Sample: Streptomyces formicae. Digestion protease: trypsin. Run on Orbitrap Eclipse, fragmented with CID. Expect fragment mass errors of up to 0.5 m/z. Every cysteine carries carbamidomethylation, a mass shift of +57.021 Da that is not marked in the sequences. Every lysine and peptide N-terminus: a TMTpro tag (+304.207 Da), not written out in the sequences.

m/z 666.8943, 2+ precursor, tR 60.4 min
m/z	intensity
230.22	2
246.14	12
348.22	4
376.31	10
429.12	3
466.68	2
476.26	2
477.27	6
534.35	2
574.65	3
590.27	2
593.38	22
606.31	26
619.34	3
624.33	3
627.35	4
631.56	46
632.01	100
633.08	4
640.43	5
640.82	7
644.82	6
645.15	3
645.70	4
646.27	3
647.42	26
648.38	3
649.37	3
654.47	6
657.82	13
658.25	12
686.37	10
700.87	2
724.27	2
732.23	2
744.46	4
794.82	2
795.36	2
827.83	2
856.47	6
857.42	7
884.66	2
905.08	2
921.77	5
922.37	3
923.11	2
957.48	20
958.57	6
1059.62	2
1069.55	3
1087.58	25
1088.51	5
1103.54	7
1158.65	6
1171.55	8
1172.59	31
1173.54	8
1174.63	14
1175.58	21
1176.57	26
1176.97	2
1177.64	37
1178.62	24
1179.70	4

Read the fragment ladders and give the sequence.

The precursor sits at m/z 666.8943 with charge 2+, so the neutral mass is 1331.774 Da.

Reading the y ions from the C-terminus, with water plus a proton (19.018) as the start:
y2 246.14: +227.12 = tentatively A + R, or L/I + N, or Q + V, order unknown
y4 476.26: +230.12 = tentatively D + D, or E + T, or M + V, order unknown
y6 686.37: +210.11 = tentatively L/I + P, order unknown
y8 856.47: +170.10 = tentatively A + V, or G + L/I, order unknown
y9 957.48: +101.01 = T
From the last y ion to the intact peptide (MH+): 375.30 = A with the terminal +304.21

The b ladder begins at 1.007 (a proton) and is read from the N-terminus:
b1 376.31: +375.30 = A with the terminal +304.21
b2 477.27: +100.96 = T
b3 534.35: +57.08 = G
b4 647.42: +113.07 = L/I
b5 744.46: +97.04 = P
b6 857.42: +112.96 = L/I
b7 958.57: +101.15 = T
b8 1087.58: +129.01 = E
b9 1158.65: +71.07 = A
Gap between the last b ion and the whole peptide (MH+, less water): 156.12 = R

ATGLPLTEAR, calculated mass 1331.773 Da, is the peptide that was matched. The masses do not tell L from I, so that choice is not read from the ladders.

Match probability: 0.99
Assignments:
* 647.42 = b4
* 1087.58 = b8
* 957.48 = y9
* 657.82 = p-H2O++
* 246.14 = y2
* 376.31 = b1
* 686.37 = y6
* 857.42 = b6
* 958.57 = b7
* 477.27 = b2
* 856.47 = y8
* 1158.65 = b9
* 1088.51 = b8 isotope
* 744.46 = b5
* 348.22 = a1
* 619.34 = a4
* 648.38 = b4 isotope
* 1069.55 = b8-H2O
* 534.35 = b3
* 476.26 = y4
* 1059.62 = a8